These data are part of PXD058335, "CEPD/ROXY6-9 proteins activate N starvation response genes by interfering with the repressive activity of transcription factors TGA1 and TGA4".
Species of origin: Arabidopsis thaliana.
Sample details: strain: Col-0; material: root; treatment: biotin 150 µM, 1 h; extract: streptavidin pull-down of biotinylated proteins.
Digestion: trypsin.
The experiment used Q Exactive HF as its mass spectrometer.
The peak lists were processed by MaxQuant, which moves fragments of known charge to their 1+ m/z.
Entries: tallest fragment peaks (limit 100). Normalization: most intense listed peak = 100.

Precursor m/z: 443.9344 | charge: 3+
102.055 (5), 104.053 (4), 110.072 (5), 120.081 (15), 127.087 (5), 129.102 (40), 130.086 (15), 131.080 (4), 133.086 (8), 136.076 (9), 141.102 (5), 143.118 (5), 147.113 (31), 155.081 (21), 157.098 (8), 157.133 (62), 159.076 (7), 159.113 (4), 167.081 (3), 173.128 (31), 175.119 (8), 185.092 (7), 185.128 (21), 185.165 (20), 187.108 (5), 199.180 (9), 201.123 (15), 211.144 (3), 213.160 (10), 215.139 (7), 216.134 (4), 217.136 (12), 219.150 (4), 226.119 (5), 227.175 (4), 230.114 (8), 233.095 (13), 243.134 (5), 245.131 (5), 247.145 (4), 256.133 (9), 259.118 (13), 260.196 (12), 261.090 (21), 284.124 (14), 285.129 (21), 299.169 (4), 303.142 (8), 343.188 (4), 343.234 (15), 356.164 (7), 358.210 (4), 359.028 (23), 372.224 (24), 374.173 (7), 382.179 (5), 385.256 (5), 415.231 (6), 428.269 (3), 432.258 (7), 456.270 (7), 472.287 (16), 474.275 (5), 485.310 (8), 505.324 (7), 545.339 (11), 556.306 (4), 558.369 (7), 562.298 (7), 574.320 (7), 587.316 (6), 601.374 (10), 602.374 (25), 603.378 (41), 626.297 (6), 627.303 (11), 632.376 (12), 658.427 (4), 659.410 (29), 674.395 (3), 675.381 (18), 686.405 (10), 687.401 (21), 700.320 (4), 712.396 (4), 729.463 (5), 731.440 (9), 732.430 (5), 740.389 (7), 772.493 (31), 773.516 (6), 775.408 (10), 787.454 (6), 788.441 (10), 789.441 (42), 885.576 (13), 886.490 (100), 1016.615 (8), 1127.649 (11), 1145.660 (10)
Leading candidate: ALEMILTSKPVK
ID confidence: fairly confident, 90%
Also possible: none close
Mass error: +5.7 ppm
Intensity explained: 25%
Bond coverage: 7 of 11
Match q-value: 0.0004
Residues the ladder does not order: A1-L2, T7-K9, P10-V11
Identified fragments: [(102.055, "imm. E"), (104.053, "imm. M"), (129.102, "y1-H2O"), (130.086, "y1-NH3"), (147.113, "y1"), (157.133, "a2"), (185.128, "b2"), (343.234, "y3"), (356.164, "int. LEM-H2O"), (374.173, "int. LEM"), (659.410, "y6"), (772.493, "y7"), (885.576, "y8"), (1016.615, "y9"), (1127.649, "y10-H2O"), (1145.660, "y10")]